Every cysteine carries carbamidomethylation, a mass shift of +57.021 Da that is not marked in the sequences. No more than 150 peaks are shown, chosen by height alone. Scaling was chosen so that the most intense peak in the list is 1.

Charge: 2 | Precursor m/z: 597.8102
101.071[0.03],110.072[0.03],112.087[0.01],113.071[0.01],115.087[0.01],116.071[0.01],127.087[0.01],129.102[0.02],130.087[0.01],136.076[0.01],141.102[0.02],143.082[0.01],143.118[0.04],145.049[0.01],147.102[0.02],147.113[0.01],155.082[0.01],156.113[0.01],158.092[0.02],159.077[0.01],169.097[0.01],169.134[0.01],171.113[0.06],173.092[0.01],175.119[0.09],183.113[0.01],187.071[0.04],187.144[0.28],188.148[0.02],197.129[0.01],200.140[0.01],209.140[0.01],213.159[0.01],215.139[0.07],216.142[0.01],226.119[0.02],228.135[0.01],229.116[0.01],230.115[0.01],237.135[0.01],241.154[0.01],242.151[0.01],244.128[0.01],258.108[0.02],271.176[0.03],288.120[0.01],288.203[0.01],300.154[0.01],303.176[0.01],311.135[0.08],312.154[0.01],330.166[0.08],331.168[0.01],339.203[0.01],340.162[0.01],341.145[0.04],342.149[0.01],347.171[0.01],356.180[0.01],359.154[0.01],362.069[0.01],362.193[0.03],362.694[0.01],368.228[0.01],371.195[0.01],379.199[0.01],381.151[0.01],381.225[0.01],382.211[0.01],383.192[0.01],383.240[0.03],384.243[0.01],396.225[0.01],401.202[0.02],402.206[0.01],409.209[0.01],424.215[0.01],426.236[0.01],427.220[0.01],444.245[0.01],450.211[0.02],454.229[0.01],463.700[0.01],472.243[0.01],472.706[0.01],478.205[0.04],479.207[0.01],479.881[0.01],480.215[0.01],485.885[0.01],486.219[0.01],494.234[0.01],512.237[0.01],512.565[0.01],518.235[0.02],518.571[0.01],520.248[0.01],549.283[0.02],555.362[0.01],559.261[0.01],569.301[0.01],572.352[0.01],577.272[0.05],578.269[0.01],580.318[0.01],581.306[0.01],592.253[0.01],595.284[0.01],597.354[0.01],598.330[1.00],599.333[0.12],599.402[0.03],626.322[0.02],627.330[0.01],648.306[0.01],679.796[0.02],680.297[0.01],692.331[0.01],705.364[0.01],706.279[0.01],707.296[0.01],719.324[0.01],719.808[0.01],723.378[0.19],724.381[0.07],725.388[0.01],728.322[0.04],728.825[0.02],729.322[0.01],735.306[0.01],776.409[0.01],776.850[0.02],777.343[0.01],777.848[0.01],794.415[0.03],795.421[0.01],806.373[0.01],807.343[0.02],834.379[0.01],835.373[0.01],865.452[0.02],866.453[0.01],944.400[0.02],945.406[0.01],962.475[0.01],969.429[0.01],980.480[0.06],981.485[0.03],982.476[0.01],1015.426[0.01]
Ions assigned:
* 147.113 = y1 +K
* 383.240 = y3 +HV
* 723.378 = y7
* 362.193 = y7 2+
* 794.415 = y8 +A
* 865.452 = y9 +A
* 980.480 = y10 +D
* 215.139 = b2 +TL
* 330.166 = b3 +D
* 401.202 = b4 +A
* 472.243 = b5 +A
* 129.102 = y1-H2O
* 130.087 = y1-NH3
* 705.364 = y7-H2O
* 776.409 = y8-H2O
* 962.475 = y10-H2O
* 197.129 = b2-H2O
* 312.154 = b3-H2O
* 383.192 = b4-H2O
* 454.229 = b5-H2O
* 187.144 = a2
* 444.245 = a5
* 115.087 = AA-CO internal
* 127.087 = PG-CO internal
* 141.102 = AP-CO internal
* 143.082 = AA internal
* 155.082 = PG internal
* 159.077 = DA-CO internal
* 169.097 = AP internal
* 187.071 = DA internal
* 209.140 = HV-CO internal
* 226.119 = APG internal
* 229.116 = LD internal
* 237.135 = HV internal
* 258.108 = DAA internal
* 300.154 = LDA internal
* 341.145 = PGGE internal
* 371.195 = LDAA internal
* 381.151 = GGEH internal
* 478.205 = PGGEH internal
* 577.272 = PGGEHV internal
* 110.072 = immonium H
* 188.148 = a2 isotope
* 216.142 = b2 isotope
* 331.168 = b3 isotope
* 342.149 = PGGE internal isotope
* 362.694 = y7 2+ isotope
* 384.243 = y3 isotope
* 402.206 = b4 isotope
* 479.207 = PGGEH internal isotope
* 724.381 = y7 isotope
* 725.388 = y7 2nd isotope
* 795.421 = y8 isotope
* 866.453 = y9 isotope
* 981.485 = y10 isotope
Peptide: TLDAAPGGEHVK, probability 0.99
Formula: C51H83N15O18
Theoretical neutral mass: 1193.6041 Da
Cleavages seen: 6 of 11
Protein match: Pyruvate kinase (CHLRE_05g234700v5, A0A2K3DST4)
Precursor neutral mass: 1193.606 Da
Order taken from the database: T1-L2, P6-E9, H10-V11
Another precursor seems to contribute: VAAPPGANTAHTNCEGAR [z=3] - b2 171.113, y1 175.119, b3 242.151, y3 303.176, b4 339.203, y5 592.253, y7 807.343, y8 944.400

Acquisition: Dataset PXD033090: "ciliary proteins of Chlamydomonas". Sample from Chlamydomonas reinhardtii. Experimental condition: strain: 21gr (CC-1690, mt+); genotype: wild type; material: cilia. Enzyme used for proteolysis: trypsin. How were the spectra acquired? On Q Exactive HF, using HCD.